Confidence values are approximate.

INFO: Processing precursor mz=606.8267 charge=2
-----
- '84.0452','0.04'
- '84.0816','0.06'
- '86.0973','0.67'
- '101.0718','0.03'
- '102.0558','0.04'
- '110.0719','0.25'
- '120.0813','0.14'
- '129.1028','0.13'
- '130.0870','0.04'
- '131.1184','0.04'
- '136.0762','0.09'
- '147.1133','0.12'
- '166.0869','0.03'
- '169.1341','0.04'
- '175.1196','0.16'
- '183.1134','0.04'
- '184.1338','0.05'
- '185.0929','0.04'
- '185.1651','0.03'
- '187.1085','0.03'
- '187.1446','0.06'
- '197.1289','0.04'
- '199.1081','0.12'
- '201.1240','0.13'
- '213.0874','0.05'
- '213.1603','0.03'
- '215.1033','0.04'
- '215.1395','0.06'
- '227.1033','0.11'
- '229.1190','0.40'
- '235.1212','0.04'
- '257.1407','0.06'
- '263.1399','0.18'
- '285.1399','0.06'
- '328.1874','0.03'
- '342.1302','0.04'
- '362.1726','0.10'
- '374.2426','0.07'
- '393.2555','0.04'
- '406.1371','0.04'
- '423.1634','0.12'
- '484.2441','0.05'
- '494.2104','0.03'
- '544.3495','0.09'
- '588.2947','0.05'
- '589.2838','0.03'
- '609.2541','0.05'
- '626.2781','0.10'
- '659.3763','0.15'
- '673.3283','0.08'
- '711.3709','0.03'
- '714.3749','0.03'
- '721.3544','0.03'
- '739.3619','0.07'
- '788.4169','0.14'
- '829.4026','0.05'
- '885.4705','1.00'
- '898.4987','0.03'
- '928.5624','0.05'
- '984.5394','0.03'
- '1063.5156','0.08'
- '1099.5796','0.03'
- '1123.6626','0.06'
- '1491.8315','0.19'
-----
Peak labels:
* 147.1133 = y1
* 374.2426 = y3
* 544.3495 = y5
* 659.3763 = y6
* 788.4169 = y7
* 885.4705 = y8
* 984.5394 = y9
* 229.1190 = b2
* 328.1874 = b3
* 129.1028 = y1-H2O
* 130.0870 = y1-NH3
* 201.1240 = a2
* 169.1341 = internal-VP-CO
* 187.1085 = internal-DV-CO
* 197.1289 = internal-VP
* 199.1081 = internal-PE-CO
* 215.1033 = internal-DV
* 227.1033 = internal-PE
* 342.1302 = internal-PED
* 626.2781 = internal-PEDGLN
* 84.0452 = imm. E-H2O
* 84.0816 = imm. K-NH3
* 86.0973 = imm. L/I
* 102.0558 = imm. E
Putative IDs:
1. LDVPEDGLNIK: high
Mass error: -0.8 ppm
Matched intensity: 58%
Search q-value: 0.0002
Source protein: Pentalenic acid synthase (SRIMR7_01710, A0ABY3YSC3)
Protein positions: 395-405
Taxon: Streptomyces rimosus
Observed mass: 1211.639 Da
Order not shown by the fragments: L1-D2, G7-L8, N9-I10

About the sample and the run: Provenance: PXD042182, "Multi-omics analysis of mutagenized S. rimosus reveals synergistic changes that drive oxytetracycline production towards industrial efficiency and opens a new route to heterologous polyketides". Sample from Streptomyces rimosus subsp. rimosus. Sample details: material: cells. Protein digestion was performed with trypsin. The spectra were recorded on Q Exactive HF. The software merged each recognised isotope cluster into one peak at charge 1.